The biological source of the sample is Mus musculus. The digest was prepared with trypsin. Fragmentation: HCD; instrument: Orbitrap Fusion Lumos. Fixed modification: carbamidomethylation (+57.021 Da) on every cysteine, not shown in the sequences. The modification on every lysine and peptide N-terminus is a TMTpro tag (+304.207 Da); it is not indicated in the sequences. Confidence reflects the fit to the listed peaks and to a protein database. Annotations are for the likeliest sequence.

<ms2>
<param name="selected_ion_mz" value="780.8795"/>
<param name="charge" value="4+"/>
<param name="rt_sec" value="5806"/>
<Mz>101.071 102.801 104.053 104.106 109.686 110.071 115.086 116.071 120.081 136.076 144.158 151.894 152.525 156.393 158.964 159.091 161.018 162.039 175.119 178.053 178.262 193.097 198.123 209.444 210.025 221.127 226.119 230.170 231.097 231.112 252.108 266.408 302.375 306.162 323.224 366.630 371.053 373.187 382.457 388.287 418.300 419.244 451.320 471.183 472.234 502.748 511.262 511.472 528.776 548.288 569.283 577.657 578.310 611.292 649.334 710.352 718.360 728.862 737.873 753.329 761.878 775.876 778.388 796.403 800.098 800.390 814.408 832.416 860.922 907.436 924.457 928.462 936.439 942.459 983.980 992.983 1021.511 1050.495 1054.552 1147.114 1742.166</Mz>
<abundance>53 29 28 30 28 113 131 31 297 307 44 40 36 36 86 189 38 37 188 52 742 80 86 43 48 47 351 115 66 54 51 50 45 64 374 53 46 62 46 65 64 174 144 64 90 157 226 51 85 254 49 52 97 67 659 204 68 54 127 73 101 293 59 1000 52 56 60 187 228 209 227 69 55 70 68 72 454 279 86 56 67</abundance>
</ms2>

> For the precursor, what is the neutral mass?
Multiplying (m/z − 1.00728) by 4 gives a neutral mass of 3119.489 Da.

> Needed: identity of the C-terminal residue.
Arginine (R).

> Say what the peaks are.
101.071: Imm-Q, 104.053: Imm-M, 110.071: Imm-H, 120.081: Imm-F, 136.076: Imm-Y, 159.091: Imm-W, 175.119: y1, 198.123: int PQ-CO, 226.119: int PQ, 231.097: int TE, 252.108: int HN, 306.162: y2, 373.187: int PQF, 418.300: b1, 419.244: y3, 502.748: y8-NH3 2+, 511.262: y8 2+, 548.288: y4, 649.334: y5, 710.352: b9 2+, 775.876: b10 2+, 778.388: y6-H2O, 796.403: y6, 832.416: b11 2+, 860.922: b12 2+, 907.436: y7-NH3, 924.457: y7, 942.459: b13 2+, 983.980: b14-H2O 2+, 992.983: b14 2+, 1021.511: y8, 1050.495: b15 2+

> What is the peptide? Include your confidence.
LDWSHNFTNMLGYTDPQFTELMR
Conf.: confident

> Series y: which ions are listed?
y1, y2, y3, y4, y5, y6, y7 and y8.

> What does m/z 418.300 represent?
The peak at m/z 418.300 comes from b1, that is, the first residue (L), charge 1+.